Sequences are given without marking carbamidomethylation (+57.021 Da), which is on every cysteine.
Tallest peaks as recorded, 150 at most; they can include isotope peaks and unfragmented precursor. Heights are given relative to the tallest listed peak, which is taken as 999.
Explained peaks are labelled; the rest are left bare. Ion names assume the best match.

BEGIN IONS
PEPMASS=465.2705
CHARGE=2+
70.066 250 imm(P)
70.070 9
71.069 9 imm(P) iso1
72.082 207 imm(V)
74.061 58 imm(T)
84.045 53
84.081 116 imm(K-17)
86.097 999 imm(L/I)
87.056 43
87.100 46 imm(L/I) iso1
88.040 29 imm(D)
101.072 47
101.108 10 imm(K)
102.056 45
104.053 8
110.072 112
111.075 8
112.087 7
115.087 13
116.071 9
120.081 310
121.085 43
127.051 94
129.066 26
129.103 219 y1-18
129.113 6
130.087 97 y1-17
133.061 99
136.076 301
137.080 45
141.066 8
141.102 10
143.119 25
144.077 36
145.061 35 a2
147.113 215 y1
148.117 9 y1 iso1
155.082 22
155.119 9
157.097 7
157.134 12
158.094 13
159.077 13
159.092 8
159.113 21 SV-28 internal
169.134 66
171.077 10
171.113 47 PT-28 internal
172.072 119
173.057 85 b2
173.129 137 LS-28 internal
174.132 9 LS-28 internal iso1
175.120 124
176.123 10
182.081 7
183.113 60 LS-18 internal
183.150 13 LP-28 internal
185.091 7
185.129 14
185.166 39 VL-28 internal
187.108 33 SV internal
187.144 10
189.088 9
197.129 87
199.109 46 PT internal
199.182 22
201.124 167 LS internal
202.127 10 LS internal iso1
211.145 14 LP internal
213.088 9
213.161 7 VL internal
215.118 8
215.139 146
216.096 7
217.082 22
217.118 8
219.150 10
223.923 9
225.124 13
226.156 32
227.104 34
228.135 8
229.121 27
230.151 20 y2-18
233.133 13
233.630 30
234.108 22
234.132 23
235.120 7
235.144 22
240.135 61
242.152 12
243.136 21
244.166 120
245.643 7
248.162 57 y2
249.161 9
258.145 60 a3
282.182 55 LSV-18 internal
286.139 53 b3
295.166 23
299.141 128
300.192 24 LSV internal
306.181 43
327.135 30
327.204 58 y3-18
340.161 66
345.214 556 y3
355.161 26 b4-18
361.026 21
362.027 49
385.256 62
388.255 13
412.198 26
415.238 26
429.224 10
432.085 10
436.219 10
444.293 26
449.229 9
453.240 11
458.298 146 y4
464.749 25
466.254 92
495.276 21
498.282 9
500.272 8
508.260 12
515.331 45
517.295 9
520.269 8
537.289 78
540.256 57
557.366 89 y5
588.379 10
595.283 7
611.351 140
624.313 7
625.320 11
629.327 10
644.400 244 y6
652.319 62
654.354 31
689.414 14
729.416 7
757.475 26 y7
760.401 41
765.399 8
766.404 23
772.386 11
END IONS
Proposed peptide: GDLSVLPTK
Confidence in the match: confident
Could also be: n/a
Modifications: none; Chemical formula: C41H72N10O14; Calculated mass: 928.5229 Da; Precursor error: +3.8 ppm; Peptide ends: one end was not made by the enzyme

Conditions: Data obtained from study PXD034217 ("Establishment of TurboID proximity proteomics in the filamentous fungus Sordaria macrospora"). Source species: Sordaria macrospora. Conditions of this sample: material: mycelium; medium: Sordaria Westergaard's medium with 50 nM biotin and 40 mg/L arginine; time: 4 days growth; treatment: biotin boost 10 µM, 30 min; extract: biotin affinity purification (Strep-Tactin). Digested with trypsin. Spectra from Q Exactive HF. Peaks come from MaxQuant's processed lists, in which most multiply charged fragments are given as 1+.